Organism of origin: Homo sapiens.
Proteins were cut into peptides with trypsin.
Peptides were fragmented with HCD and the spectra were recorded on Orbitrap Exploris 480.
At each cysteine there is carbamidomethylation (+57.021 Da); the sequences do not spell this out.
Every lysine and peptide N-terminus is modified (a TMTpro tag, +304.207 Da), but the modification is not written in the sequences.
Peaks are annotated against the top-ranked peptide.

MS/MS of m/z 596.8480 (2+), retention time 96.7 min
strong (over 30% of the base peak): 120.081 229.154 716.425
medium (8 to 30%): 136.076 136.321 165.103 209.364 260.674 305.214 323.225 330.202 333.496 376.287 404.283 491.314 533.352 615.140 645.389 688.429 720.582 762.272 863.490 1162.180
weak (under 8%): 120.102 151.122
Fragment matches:
* 229.154 = y2 +PL
* 330.202 = y3 +T
* 404.283 = b1 +V
* 491.314 = b2 +S
* 645.389 = b4 +PG
* 716.425 = b5 +A
* 863.490 = b6 +F
* 376.287 = a1
* 688.429 = a5
* 120.081 = imm F
* 305.214 = tag ion
Candidate peptides:
  VSPGAFTPL: very strong, 99%
Modified residues: only the fixed ones
Precursor mass error: -0.8 ppm
Matched intensity: 67%
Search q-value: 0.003
Stretches of unproven order: P3-G4, P8-L9